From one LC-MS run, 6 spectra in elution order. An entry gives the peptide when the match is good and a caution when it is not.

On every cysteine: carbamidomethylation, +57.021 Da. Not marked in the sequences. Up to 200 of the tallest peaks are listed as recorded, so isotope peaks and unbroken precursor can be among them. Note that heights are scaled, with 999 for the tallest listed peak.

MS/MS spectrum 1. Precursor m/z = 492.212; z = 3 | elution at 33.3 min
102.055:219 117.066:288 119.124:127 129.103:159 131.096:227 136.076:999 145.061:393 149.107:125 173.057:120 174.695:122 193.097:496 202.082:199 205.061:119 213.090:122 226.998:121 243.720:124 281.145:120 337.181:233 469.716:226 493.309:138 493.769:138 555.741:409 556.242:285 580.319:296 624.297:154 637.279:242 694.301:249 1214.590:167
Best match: SGGYGDDNEGGYRK [very likely, 90%]
Modifications: none; Matched intensity: 62%; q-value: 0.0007
Fragment assignments: 102.055 = immonium E | 117.066 = a2+ | 129.103 = y1-H2O+ | 136.076 = immonium Y | 145.061 = b2+ | 173.057 = internal-GD | 202.082 = b3+ | 469.716 = y8++ | 555.741 = y10++ | 556.242 = y10++ iso1 | 580.319 = y5+ | 637.279 = y11++ | 694.301 = y13++

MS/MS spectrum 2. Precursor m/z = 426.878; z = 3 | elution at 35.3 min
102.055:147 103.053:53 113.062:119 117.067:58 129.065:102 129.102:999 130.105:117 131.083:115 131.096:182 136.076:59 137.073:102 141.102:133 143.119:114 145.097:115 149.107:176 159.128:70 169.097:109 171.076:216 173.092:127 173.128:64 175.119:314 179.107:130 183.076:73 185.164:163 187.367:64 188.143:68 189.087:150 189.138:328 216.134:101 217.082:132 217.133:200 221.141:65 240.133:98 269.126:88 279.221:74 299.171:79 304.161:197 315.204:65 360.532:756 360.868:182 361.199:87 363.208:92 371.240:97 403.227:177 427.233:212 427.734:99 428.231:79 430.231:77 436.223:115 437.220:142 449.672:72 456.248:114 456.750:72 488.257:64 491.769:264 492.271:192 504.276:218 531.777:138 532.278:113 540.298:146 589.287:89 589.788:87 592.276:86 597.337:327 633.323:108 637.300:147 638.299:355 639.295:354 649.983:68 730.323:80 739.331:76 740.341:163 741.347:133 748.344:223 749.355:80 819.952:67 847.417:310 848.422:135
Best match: TDSKVDETVER [near certain, 99%]
Modifications: none; Matched intensity: 24%; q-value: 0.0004
Fragment assignments: 102.055 = immonium E | 175.119 = y1+ | 189.087 = a2+ | 217.082 = b2+ | 304.161 = y2+ | 315.204 = internal-SKV | 403.227 = y3+ | 430.231 = internal-DSKV | 488.257 = y8++ | 504.276 = y4+ | 531.777 = y9++ | 532.278 = y9++ iso1 | 589.287 = y10++ | 589.788 = y10++ iso1 | 633.323 = y5+ | 748.344 = y6+ | 749.355 = y6+ iso1 | 847.417 = y7+ | 848.422 = y7+ iso1

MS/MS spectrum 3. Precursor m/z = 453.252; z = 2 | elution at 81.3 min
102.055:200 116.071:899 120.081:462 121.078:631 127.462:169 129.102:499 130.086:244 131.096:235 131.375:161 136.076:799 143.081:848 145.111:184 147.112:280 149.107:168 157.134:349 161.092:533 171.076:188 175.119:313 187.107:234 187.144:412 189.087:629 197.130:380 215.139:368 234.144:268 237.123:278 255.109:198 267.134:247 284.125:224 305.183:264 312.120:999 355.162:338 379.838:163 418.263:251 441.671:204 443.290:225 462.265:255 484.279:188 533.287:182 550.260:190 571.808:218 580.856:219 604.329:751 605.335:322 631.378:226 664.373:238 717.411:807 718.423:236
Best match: STLADLASK [near certain, 99%]
Modifications: none; Matched intensity: 31%; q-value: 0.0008
Fragment assignments: 129.102 = y1-H2O+ | 130.086 = y1-NH3+ | 147.112 = y1+ | 161.092 = a2+ | 171.076 = b2-H2O+ | 189.087 = b2+ | 234.144 = y2+ | 305.183 = y3+ | 418.263 = y4+ | 533.287 = y5+ | 604.329 = y6+ | 605.335 = y6+ iso1 | 717.411 = y7+

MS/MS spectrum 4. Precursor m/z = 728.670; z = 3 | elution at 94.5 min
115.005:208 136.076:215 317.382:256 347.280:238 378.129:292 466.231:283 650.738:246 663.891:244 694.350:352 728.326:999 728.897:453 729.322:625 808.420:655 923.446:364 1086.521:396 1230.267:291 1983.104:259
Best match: TGHVEAVQM[+15.9949]EYDPSQVSYK [toss-up, 60%] or none of these [toss-up, 40%]
Fragment assignments: 136.076 = immonium Y | 694.350 = b7+ | 808.420 = y7+ | 923.446 = y8+ | 1086.521 = y9+

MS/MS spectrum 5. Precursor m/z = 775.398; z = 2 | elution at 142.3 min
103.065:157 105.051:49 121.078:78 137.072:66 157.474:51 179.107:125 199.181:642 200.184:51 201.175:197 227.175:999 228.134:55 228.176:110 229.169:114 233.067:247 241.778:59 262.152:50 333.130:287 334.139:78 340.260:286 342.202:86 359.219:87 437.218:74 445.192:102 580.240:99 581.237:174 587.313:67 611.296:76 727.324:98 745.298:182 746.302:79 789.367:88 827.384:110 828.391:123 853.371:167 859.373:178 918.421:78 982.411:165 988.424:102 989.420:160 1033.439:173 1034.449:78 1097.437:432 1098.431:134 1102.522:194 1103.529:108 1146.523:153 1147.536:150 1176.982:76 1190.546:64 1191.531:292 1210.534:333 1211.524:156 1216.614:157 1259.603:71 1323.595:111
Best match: LLILDESDEM[+15.9949]LSR [very likely, 90%]
Modifications: oxidation on M10; Matched intensity: 52%; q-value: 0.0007
Fragment assignments: 199.181 = a2+ | 200.184 = a2+ iso1 | 227.175 = b2+ | 228.176 = b2+ iso1 | 262.152 = y2+ | 340.260 = b3+ | 342.202 = internal-ILD | 445.192 = internal-LDES | 587.313 = y5-CH4SO+ | 789.367 = y7-CH4SO+ | 853.371 = y7+ | 918.421 = y8-CH4SO+ | 982.411 = y8+ | 1033.439 = y9-CH4SO+ | 1034.449 = y9-CH4SO+ iso1 | 1097.437 = y9+ | 1098.431 = y9+ iso1 | 1146.523 = y10-CH4SO+ | 1147.536 = y10-CH4SO+ iso1 | 1210.534 = y10+ | 1259.603 = y11-CH4SO+ | 1323.595 = y11+

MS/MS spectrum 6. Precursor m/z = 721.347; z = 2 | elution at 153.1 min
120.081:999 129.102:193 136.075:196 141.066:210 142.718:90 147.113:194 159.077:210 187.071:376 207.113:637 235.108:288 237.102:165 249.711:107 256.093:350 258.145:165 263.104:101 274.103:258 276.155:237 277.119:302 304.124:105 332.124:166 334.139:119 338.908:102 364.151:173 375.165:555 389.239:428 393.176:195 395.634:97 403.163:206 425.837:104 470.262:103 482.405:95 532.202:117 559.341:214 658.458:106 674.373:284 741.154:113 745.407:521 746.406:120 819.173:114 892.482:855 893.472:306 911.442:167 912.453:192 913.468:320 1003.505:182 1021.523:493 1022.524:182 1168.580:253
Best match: ADSFEFADAVLEK [near certain, 99%]
Modifications: none; Matched intensity: 69%; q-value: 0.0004
Fragment assignments: 120.081 = immonium F | 129.102 = y1-H2O+ | 147.113 = y1+ | 159.077 = a2+ | 187.071 = b2+ | 207.113 = internal-SF-CO | 235.108 = internal-SF | 256.093 = b3-H2O+ | 258.145 = y2-H2O+ | 274.103 = b3+ | 276.155 = y2+ | 277.119 = internal-FE | 334.139 = internal-FAD | 364.151 = internal-SFE | 389.239 = y3+ | 403.163 = b4-H2O+ | 532.202 = b5-H2O+ | 559.341 = y5+ | 674.373 = y6+ | 745.407 = y7+ | 746.406 = y7+ iso1 | 892.482 = y8+ | 1003.505 = y9-H2O+ | 1021.523 = y9+ | 1022.524 = y9+ iso1 | 1168.580 = y10+

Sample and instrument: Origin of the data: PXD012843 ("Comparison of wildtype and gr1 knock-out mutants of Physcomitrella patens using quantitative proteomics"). Sample source (organism): Physcomitrium patens. Conditions of this sample: material: protonema; treatment: low light; mixed genotypes: wild type background (plastid roGFP2 sensor line) and gr1 knockout. Protease: trypsin. The spectra come from Q Exactive, and fragmentation was by HCD.